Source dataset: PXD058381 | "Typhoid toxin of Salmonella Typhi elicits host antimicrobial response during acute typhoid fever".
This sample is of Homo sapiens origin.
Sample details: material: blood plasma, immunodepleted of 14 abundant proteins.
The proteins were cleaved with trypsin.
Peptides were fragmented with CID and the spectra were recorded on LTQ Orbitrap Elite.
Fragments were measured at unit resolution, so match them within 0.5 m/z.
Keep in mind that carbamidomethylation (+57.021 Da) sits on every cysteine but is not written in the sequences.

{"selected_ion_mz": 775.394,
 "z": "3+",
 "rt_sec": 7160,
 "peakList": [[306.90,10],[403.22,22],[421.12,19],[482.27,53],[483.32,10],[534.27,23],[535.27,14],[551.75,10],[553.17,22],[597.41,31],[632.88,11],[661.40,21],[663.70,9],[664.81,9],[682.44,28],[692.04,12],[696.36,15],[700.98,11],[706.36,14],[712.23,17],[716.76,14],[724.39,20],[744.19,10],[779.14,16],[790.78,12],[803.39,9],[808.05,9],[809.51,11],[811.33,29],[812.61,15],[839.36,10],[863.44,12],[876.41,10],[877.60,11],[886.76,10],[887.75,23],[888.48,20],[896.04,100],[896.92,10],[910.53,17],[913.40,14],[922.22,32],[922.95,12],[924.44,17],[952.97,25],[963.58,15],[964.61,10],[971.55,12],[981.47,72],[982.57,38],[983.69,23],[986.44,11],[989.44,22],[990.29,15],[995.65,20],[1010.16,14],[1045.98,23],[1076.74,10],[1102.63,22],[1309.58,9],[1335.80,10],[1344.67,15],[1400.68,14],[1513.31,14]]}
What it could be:
* [+27.9949]-DYNLNDILLQLGIEEAFTSK | 0.85
Modified residues: formylation on the N-terminus
Molecular formula: C104H162N24O36
Monoisotopic mass: 2323.1584 Da
Cleavages seen: 13 of 19
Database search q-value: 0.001
From protein: Alpha-1-antichymotrypsin (SERPINA3, P01011)
Position in protein: 321-340
Protein's organism: Homo sapiens
Observed mass: 2323.160 Da
Order taken from the database: D1-N3, N5-I7, Q10-L11, S19-K20
Peak identities: 421.12 b3 | 482.27 y4 | 483.32 y4 M+1 | 534.27 b4 | 553.17 y5 | 682.44 y6 | 692.04 b12-H2O++ | 700.98 b12++ | 811.33 y7 | 876.41 b7 | 877.60 b15-H2O++ | 896.04 y16++ | 922.22 b16++ | 924.44 y8 | 952.97 y17++ | 981.47 y9 | 982.57 y9 M+1 | 986.44 b17-H2O++ | 989.44 b8 | 990.29 b8 M+1 | 995.65 b17++ | 1045.98 b18++ | 1102.63 b9 | 1335.80 y12 | 1400.68 b12